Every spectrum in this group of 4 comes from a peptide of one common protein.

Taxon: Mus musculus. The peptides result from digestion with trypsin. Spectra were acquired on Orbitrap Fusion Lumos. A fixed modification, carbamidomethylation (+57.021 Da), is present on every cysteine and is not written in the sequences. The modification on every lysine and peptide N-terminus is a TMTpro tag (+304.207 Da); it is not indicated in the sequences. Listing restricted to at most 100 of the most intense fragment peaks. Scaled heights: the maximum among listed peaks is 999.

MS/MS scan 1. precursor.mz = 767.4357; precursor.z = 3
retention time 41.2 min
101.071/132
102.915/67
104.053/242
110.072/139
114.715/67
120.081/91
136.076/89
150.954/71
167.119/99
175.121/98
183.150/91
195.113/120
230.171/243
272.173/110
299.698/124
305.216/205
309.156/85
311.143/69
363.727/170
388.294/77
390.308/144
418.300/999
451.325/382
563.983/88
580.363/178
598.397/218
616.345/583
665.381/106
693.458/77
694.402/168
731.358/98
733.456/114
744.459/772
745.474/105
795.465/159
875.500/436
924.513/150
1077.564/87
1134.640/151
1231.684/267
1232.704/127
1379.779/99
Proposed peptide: LPTQMPPPPIETNEK (near certain)
Matched peaks: 418.300 (b1), 744.459 (b4), 616.345 (y8++), 875.500 (b5), 451.325 (y1), 1231.684 (y8), 104.053 (Imm-M), 598.397 (b3-H2O), 305.216 (intact tag), 580.363 (y2), 694.402 (y3), 795.465 (y4), 1134.640 (y7), 924.513 (y5), 390.308 (a1), 101.071 (Imm-Q), 195.113 (internal-PP), 167.119 (internal-PP-CO)

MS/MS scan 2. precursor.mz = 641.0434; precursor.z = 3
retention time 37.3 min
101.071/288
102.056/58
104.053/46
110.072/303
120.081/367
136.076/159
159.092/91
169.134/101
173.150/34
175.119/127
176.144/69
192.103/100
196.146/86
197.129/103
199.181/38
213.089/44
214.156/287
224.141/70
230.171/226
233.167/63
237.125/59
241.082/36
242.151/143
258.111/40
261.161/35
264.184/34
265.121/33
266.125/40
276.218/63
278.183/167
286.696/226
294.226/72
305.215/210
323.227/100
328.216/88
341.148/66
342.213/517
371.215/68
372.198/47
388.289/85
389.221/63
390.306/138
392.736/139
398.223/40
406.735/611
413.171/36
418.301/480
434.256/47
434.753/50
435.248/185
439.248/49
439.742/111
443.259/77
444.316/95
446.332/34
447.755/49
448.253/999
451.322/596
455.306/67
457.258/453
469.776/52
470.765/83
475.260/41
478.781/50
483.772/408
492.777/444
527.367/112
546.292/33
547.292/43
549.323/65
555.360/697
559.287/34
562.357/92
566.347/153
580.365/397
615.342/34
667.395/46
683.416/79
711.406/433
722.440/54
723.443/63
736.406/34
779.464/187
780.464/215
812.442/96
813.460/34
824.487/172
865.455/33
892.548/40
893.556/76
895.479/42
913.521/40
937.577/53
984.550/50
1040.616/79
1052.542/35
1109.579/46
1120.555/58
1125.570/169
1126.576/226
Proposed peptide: IHQETALLMEK (near certain)
Matched peaks: 448.253 (b5-H2O++), 555.360 (b2), 406.735 (b4++), 451.322 (y1), 342.213 (b3++), 418.301 (b1), 457.258 (b5++), 492.777 (b6++), 711.406 (y3), 483.772 (b6-H2O++), 580.365 (y2), 110.072 (Imm-H), 101.071 (Imm-Q), 305.215 (intact tag), 824.487 (y4), 278.183 (b2++), 390.306 (a1), 527.367 (a2), 562.357 (y2-H2O), 683.416 (b3), 549.323 (b7++), 102.056 (Imm-E), 937.577 (y5), 984.550 (b6), 104.053 (Imm-M), 266.125 (internal-HQ), 398.223 (b4-NH3++), 258.111 (internal-QE)

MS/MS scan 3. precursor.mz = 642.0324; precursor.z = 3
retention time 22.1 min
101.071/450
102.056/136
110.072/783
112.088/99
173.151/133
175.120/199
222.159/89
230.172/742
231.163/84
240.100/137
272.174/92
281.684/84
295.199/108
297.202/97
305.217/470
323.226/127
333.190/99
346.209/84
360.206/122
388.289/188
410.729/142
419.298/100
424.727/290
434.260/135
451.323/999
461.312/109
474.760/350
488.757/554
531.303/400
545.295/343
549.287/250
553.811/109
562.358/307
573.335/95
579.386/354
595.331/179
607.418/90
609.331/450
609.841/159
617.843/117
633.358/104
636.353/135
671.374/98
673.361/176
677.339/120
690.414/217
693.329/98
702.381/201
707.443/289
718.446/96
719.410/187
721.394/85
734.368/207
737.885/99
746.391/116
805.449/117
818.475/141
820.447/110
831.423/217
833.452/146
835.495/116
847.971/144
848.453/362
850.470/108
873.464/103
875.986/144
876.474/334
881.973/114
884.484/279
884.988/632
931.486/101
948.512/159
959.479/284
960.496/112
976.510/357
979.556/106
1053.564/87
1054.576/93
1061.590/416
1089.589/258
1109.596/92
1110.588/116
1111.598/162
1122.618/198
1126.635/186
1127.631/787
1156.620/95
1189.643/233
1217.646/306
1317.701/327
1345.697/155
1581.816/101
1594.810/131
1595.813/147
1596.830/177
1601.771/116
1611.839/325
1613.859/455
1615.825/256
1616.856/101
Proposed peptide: REEEQLQQQK (near certain)
Matched peaks: 451.323 (y1), 488.757 (b5++), 305.217 (intact tag), 101.071 (Imm-Q), 609.331 (b7++), 848.453 (b4), 976.510 (b5), 579.386 (y2), 545.295 (b6++), 1317.701 (y8-NH3), 562.358 (a2), 1217.646 (b7), 424.727 (b4++), 707.443 (y3), 959.479 (b5-NH3), 1089.589 (b6), 690.414 (y3-NH3), 831.423 (b4-NH3), 702.381 (b3-NH3), 719.410 (b3), 673.361 (b8++), 948.512 (a5), 1345.697 (b8), 818.475 (y4-NH3), 102.056 (Imm-E), 636.353 (precursor-NH3+++), 360.206 (b3++), 835.495 (y4), 461.312 (b1), 112.088 (Imm-R-NH3), 573.335 (b2-NH3), 281.684 (y2-NH3++), 231.163 (b1++)

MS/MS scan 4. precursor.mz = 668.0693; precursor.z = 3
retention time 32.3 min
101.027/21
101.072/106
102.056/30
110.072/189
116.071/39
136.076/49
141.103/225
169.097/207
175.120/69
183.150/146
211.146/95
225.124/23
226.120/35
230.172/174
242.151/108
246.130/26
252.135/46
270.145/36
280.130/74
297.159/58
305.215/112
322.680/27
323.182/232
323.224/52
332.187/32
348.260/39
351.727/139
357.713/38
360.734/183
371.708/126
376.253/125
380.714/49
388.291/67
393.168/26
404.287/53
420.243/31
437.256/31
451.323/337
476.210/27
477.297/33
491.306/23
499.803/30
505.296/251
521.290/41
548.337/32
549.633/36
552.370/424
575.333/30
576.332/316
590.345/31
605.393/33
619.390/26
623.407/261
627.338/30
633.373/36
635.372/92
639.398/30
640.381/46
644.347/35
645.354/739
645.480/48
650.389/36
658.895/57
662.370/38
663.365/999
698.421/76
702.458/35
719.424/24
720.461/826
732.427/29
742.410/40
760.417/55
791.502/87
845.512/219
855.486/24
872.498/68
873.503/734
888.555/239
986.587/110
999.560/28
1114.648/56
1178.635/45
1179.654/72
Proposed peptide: AEASPIIQPAPATK (near certain)
Matched peaks: 663.365 (b4), 720.461 (y4), 645.354 (b4-H2O), 873.503 (b6), 552.370 (y2), 451.323 (y1), 576.332 (b3), 623.407 (y3), 505.296 (b2), 888.555 (y6), 141.103 (internal-PA-CO), 845.512 (a6), 169.097 (internal-PA), 360.734 (y4++), 183.150 (internal-PI-CO), 351.727 (y4-H2O++), 376.253 (b1), 305.215 (intact tag), 986.587 (b7), 242.151 (internal-IQ), 101.072 (Imm-Q), 211.146 (internal-PI), 635.372 (a4), 791.502 (y5), 297.159 (internal-QPA), 1114.648 (b8), 760.417 (b5), 252.135 (internal-PAT-H2O), 742.410 (b5-H2O), 348.260 (a1), 270.145 (internal-PAT), 226.120 (internal-QP), 477.297 (a2), 605.393 (y3-H2O), 548.337 (a3), 102.056 (Imm-E), 499.803 (y7-H2O++), 732.427 (a5), 855.486 (b6-H2O)

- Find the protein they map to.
  Ubiquitin carboxyl-terminal hydrolase 8 (Usp8, Q80U87).

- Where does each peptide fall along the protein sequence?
  REEEQLQQQK (128-137), LPTQMPPPPIETNEK (347-361), AEASPIIQPAPATK (389-402), IHQETALLMEK (459-469).

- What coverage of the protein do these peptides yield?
  Sequence coverage is 5% (50 of 1080 residues).